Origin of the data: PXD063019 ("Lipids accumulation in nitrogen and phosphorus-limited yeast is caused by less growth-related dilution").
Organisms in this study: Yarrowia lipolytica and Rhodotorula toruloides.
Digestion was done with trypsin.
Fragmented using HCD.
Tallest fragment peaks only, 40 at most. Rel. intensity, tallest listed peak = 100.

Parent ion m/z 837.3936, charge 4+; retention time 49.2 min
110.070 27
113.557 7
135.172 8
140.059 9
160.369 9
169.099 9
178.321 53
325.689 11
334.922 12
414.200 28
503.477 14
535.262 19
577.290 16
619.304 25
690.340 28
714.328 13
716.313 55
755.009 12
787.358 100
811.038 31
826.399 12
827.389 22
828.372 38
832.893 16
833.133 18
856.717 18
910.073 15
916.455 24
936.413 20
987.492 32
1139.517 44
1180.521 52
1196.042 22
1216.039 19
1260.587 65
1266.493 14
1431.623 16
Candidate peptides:
1. (pyro)-QAVLQQQHAPPTSYRDEETDLEHAGEAGGTK (high, 90%)
Precursor error: -1.3 ppm; Bonds covered: 9 of 30; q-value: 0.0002; Neutral mass: 3345.545 Da
Assignments: 110.070 is imm H, 414.200 is y9++, 535.262 is y11++, 619.304 is y7, 690.340 is y8, 755.009 is y21+++, 787.358 is y22+++, 811.038 is y23+++, 827.389 is y9, 832.893 is precursor-H2O++++, 833.133 is precursor-NH3++++, 856.717 is y24+++, 910.073 is b24+++, 916.455 is b8, 987.492 is b9, 1139.517 is b20++, 1180.521 is y22++, 1196.042 is b21++, 1216.039 is y23++, 1260.587 is b22++